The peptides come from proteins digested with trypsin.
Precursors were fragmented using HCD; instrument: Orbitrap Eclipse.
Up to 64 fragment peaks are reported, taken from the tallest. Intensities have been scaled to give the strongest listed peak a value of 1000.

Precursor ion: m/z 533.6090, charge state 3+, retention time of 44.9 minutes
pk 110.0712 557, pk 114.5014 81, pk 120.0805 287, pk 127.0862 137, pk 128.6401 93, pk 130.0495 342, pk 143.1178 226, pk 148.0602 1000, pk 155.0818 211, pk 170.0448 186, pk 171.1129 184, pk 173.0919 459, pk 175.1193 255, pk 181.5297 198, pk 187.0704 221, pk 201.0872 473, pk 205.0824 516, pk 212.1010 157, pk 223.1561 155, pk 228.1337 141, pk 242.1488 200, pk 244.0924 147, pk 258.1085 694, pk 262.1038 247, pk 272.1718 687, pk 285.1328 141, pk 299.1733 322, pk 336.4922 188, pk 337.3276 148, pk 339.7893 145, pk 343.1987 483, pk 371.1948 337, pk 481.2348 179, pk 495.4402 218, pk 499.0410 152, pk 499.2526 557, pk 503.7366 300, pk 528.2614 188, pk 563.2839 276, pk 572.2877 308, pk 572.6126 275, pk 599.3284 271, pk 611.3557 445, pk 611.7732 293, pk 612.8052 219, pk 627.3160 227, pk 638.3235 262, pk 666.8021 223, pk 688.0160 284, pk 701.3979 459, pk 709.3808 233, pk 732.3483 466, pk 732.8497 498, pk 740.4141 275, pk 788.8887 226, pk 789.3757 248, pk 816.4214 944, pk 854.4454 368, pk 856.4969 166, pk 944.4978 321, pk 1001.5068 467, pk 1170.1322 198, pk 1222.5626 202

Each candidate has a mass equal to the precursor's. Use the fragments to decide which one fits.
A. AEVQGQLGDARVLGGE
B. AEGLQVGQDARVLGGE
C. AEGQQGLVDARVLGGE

AEGLQVGQDARVLGGE (B). b and y ion matches: 7 for A, 12 for B and 8 for C.

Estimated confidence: 99%
Matched peaks: 148.0602 y1 | 205.0824 y2 | 262.1038 y3 | 701.3979 y7 | 816.4214 y8 | 944.4978 y9 | 1001.5068 y10 | 201.0872 b2 | 258.1085 b3 | 371.1948 b4 | 499.2526 b5 | 563.2839 b11^2 | 130.0495 y1-18 | 187.0704 y2-18 | 244.0924 y3-18 | 481.2348 b5-18 | 638.3235 b7-17 | 173.0919 a2 | 343.1987 a4 | 143.1178 internal GL-28 | 171.1129 internal GL | 228.1337 internal QV | 242.1488 internal LQ | 299.1733 internal GLQ